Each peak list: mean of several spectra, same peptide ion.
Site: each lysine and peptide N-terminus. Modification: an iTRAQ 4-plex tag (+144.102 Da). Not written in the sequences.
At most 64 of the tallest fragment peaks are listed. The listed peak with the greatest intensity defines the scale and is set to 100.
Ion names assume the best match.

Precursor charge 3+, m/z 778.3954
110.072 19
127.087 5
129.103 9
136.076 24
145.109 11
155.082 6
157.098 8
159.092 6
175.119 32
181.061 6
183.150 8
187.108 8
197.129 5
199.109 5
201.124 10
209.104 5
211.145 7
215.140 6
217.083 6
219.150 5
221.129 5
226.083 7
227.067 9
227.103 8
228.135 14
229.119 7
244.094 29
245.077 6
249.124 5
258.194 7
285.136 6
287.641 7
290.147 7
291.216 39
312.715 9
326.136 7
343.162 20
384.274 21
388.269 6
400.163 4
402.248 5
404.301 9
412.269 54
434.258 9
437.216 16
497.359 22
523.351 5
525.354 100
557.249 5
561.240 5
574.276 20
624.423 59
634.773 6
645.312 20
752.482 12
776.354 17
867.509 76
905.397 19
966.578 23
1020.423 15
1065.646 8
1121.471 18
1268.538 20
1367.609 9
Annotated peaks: 175.119 y1 +R, 290.147 y2 +D, 437.216 y3 +F, 574.276 y4 +H, 287.641 y4²⁺, 645.312 y5 +A, 776.354 y6 +M, 905.397 y7 +E, 1020.423 y8 +D, 1121.471 y9 +T, 561.240 y9²⁺, 1268.538 y10 +F, 634.773 y10²⁺, 1367.609 y11 +V, 412.269 b3 +GPL, 525.354 b4 +L, 624.423 b5 +V, 752.482 b6 +Q, 867.509 b7 +D, 966.578 b8 +V, 1065.646 b9 +V, 557.249 y4-NH3, 384.274 a3, 497.359 a4, 183.150 internal-PL-CO, 209.104 internal-AH, 211.145 internal-PL, 217.083 internal-TD, 221.129 internal-FT-CO, 227.067 internal-DE-H2O, 228.135 internal-VQ, 244.094 internal-QD, 245.077 internal-DE, 249.124 internal-FT, 285.136 internal-HF, 343.162 internal-VQD, 400.163 internal-HFD, 110.072 imm H, 145.109 whole tag
Leading candidate: GPLLVQDVVFTDEMAHFDR [99%]
Bond coverage: 16 of 18

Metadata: Sample: Plasmodium falciparum. Precursor fragmentation: HCD.